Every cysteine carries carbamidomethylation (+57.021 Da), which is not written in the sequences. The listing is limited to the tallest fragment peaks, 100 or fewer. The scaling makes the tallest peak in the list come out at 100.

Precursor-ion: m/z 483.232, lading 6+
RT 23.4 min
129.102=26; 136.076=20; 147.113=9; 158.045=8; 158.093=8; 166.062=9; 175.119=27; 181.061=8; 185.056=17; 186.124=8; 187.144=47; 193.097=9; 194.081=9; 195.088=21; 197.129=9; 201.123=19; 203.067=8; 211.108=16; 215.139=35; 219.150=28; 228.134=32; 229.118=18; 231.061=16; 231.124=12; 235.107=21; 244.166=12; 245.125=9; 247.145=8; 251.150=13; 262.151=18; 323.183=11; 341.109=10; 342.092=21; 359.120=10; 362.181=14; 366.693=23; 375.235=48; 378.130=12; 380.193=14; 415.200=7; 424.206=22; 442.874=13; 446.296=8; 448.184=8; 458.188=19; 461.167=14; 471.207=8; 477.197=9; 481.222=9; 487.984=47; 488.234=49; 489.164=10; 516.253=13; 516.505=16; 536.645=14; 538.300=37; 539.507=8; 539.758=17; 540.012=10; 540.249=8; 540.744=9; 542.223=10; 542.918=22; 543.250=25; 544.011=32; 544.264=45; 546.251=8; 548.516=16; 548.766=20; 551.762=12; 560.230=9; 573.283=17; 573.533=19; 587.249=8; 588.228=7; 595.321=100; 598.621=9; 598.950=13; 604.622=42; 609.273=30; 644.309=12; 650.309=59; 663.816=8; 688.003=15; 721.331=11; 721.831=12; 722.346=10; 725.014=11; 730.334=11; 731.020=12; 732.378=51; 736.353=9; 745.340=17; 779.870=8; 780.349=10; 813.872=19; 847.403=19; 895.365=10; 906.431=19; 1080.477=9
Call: VQDDFVEIHGKHNERQDDHGYISR
ID confidence: 0.99
PTMs: none; Backbone bonds with an ion: 15 of 23; Taxon: Homo sapiens; Precursor neutral mass: 2893.348 Da; Order not shown by the fragments: V1-Q2, F5-V6, G10-K11, N13-D17
Annotated peaks: 136.076 imm. Y, 158.093 y1-NH3+, 175.119 y1+, 211.108 b2-NH3+, 228.134 b2+, 245.125 y2-NH3+, 262.151 y2+, 323.183 int HGK, 359.120 int QDD, 362.181 int EIH-H2O, 366.693 y6++, 375.235 y3+, 378.130 int DDF, 380.193 int EIH, 415.200 y7-H2O++, 424.206 y7++, 458.188 b4+, 477.197 int DDFV, 538.300 y4+, 542.918 y13+++, 543.250 y13+++ isotope, 587.249 b5-H2O+, 588.228 b5-NH3+, 595.321 y5+, 604.622 y15+++, 650.309 y16+++, 688.003 y17+++, 731.020 y18+++, 732.378 y6+, 745.340 y12++, 813.872 y13++, 847.403 y7+, 906.431 y15++

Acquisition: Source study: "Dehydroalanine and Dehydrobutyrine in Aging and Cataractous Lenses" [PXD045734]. This one is from Homo sapiens. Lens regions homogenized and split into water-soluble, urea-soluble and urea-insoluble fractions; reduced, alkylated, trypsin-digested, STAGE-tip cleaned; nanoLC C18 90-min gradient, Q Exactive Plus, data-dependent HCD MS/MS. Recorded for this sample: material: lens fiber cells; extract: urea-insoluble fraction. Proteins were cut into peptides with trypsin. Spectra were acquired by HCD fragmentation.